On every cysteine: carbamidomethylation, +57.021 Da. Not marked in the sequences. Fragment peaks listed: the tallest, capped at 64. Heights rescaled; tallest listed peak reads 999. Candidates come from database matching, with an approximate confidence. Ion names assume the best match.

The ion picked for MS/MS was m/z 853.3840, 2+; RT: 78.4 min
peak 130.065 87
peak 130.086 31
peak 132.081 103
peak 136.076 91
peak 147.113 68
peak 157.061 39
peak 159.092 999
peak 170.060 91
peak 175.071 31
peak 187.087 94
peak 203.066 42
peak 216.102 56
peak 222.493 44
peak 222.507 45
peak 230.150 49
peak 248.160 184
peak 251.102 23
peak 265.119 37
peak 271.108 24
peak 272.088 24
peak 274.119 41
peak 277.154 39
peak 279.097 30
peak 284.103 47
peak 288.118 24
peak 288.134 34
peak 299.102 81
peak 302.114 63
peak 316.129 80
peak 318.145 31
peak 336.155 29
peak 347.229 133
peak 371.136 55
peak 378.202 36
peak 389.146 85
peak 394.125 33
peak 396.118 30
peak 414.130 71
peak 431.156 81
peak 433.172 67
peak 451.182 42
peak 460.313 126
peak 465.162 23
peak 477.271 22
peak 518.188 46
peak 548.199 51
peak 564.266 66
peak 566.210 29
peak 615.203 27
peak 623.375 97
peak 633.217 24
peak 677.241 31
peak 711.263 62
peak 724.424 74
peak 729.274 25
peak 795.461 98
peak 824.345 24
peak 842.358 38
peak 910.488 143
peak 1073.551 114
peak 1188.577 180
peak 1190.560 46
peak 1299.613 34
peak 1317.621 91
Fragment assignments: immonium W (159.092); y_2 (248.160); y_10 (1188.577); y_8 (910.488); y_3 (347.229); y_4 (460.313); y_9 (1073.551); y_7 (795.461); y_5 (623.375); y_11 (1317.621); immonium Y (136.076); b_3 (389.146); int. DWE (431.156); int. WE (316.129); y_6 (724.424); y_1 (147.113); int. DW (302.114); b_3-H2O (371.136); y_2-H2O (230.150); b_4 (518.188); b_2 (203.066); int. YDAT (451.182); int. DW-CO (274.119); int. YL (277.154); int. TY (265.119); int. TYL (378.202); y_11-H2O (1299.613); int. WE-CO (288.134); int. DYD (394.125); y_1-NH3 (130.086); a_2 (175.071); int. ATY-H2O (318.145); int. DY (279.097); int. ATY (336.155); b_5-H2O (615.203); b_5 (633.217); int. DAT (288.118); int. DYDA (465.162); int. DY-CO (251.102); int. TYLV (477.271)
Proposed peptide: SDWEDYDATYLVTK, 0.99
Mods: none
Theoretical neutral mass: 1704.7519 Da
Explained intensity: 73%
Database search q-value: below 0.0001
Order not fixed by the main ion series: S1-D2

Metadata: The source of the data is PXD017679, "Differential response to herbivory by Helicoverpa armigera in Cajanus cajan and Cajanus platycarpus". Species sampled: Cajanus cajan. Sample details: material: leaf. Proteins were cut into peptides with trypsin. Tandem mass spectra were obtained on Q Exactive HF.